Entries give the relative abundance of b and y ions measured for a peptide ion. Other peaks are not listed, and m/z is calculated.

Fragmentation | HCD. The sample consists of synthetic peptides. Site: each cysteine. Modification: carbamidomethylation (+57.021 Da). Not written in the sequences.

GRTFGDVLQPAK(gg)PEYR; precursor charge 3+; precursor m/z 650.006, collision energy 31
175.119	1 [y1]
317.651	1 [b6^2]
338.182	7 [y2]
367.185	5 [b7^2]
403.711	2 [y5^2]
423.727	2 [b8^2]
487.756	32 [y7^2]
564.278	23 [y4]
634.294	27 [b6]
733.363	45 [b7]
806.416	8 [y5]
846.447	30 [b8]
877.453	8 [y6]
974.505	100 [y7]
1102.564	5 [y8]
1142.595	2 [b11]

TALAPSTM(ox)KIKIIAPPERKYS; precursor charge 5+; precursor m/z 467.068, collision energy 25
106.050	7 [y1]
173.092	57 [b2]
269.113	2 [y2]
277.158	4 [y4^2]
286.176	17 [b3]
357.213	11 [b4]
390.206	2 [y6^2]
438.732	54 [y7^2]
454.266	4 [b5]
472.285	2 [y12^3]
474.251	22 [y8^2]
514.984	2 [y13^3]
530.793	11 [y9^2]
553.309	4 [y4]
563.996	4 [y14^3]
587.335	7 [y10^2]
597.678	11 [y15^3]
626.689	20 [y16^3]
651.382	4 [y11^2]
659.040	100 [y17^3]
682.719	20 [y18^3]
779.405	9 [y6]
876.457	22 [y7]
947.495	6 [y8]

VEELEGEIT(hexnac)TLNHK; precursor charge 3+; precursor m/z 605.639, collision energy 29
147.113	6 [y1]
229.118	100 [b2]
284.172	10 [y2]
358.161	74 [b3]
398.215	20 [y3]
471.245	22 [b4]
511.299	10 [y4]
600.288	14 [b5]
612.346	20 [y5]
657.309	4 [b6]
786.352	12 [b7]
793.899	2 [y12^2]
899.436	5 [b8]
916.473	5 [y6]
1215.622	1 [y9]

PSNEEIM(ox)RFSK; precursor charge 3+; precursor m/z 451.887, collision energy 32
147.113	31 [y1]
185.092	29 [b2]
234.145	22 [y2]
299.135	11 [b3]
342.679	3 [y5^2]
381.213	10 [y3]
399.221	10 [y6^2]
428.178	25 [b4]
463.742	8 [y7^2]
528.263	16 [y8^2]
537.314	23 [y4]
557.220	26 [b5]
560.758	5 [b9^2]
585.285	30 [y9^2]
628.801	100 [y10^2]
684.350	33 [y5]
797.434	26 [y6]
926.476	22 [y7]
1055.519	13 [y8]

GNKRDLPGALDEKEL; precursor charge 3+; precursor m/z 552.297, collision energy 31
132.102	20 [y1]
172.072	8 [b2]
261.145	9 [y2]
286.151	21 [b5^2]
317.158	2 [y5^2]
342.693	33 [b6^2]
373.700	15 [y6^2]
389.239	21 [y3]
391.219	42 [b7^2]
409.219	2 [y7^2]
419.730	21 [b8^2]
437.729	2 [y8^2]
455.249	100 [b9^2]
486.256	81 [y9^2]
511.791	42 [b10^2]
518.282	30 [y4]
542.798	8 [y10^2]
569.304	89 [b11^2]
571.295	36 [b5]
600.311	2 [y11^2]
633.309	59 [y5]
633.826	52 [b12^2]
678.362	3 [y12^2]
684.379	84 [b6]
742.409	7 [y13^2]
746.393	29 [y6]
762.394	18 [b14^2]
781.432	2 [b7]
817.430	12 [y7]
838.453	12 [b8]
874.452	28 [y8]
909.490	30 [b9]
971.504	16 [y9]
1022.574	5 [b10]
1137.601	6 [b11]
1266.644	7 [b12]

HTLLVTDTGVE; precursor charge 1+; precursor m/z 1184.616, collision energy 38
148.060	1 [y1]
239.114	100 [b2]
352.198	37 [b3]
465.282	30 [b4]
564.350	7 [b5]
780.425	2 [b7]

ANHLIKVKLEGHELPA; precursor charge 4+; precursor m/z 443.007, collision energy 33
186.087	5 [b2]
187.108	100 [y2]
323.146	24 [b3]
339.208	1 [b6^2]
388.742	3 [b7^2]
436.230	18 [b4]
447.598	50 [b12^3]
452.790	1 [b8^2]
490.612	49 [b13^3]
509.332	1 [b9^2]
528.307	11 [b14^3]
528.647	7 [y14^3]
549.314	12 [b5]
602.364	4 [b11^2]
670.893	37 [b12^2]
677.409	2 [b6]
735.415	17 [b13^2]
776.478	3 [b7]
792.467	3 [y14^2]
1203.721	1 [b11]

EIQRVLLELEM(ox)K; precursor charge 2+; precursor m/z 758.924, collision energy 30
147.113	25 [y1]
243.134	8 [b2]
294.148	71 [y2]
423.191	17 [y3]
491.290	17 [b8^2]
527.294	8 [b4]
536.275	33 [y4]
547.832	12 [b9^2]
612.353	4 [b10^2]
626.362	8 [b5]
665.317	17 [y5]
694.403	12 [y11^2]
739.446	33 [b6]
778.401	17 [y6]
852.530	42 [b7]
891.486	4 [y7]
981.573	83 [b8]
1094.657	46 [b9]
1223.699	100 [b10]
1370.735	12 [b11]

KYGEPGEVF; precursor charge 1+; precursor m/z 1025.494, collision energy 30
265.155	4 [y2]
478.230	26 [b4]
548.271	100 [y5]
575.282	4 [b5]
632.304	7 [b6]
761.346	28 [b7]
860.415	32 [b8]
897.399	5 [y8]

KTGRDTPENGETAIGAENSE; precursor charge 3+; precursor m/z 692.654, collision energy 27
148.060	40 [y1]
235.092	65 [y2]
349.135	19 [y3]
443.225	4 [b8^2]
478.178	6 [y4]
500.246	7 [b9^2]
528.757	4 [b10^2]
549.215	2 [y5]
558.299	7 [b5]
593.278	23 [b11^2]
606.237	9 [y6]
643.802	23 [b12^2]
659.347	8 [b6]
679.321	100 [b13^2]
719.321	8 [y7]
735.863	86 [b14^2]
764.374	54 [b15^2]
790.358	2 [y8]
799.892	72 [b16^2]
864.413	84 [b17^2]
885.442	5 [b8]
891.405	3 [y9]
921.435	54 [b18^2]
964.951	17 [b19^2]
1185.549	3 [b11]
1357.634	2 [b13]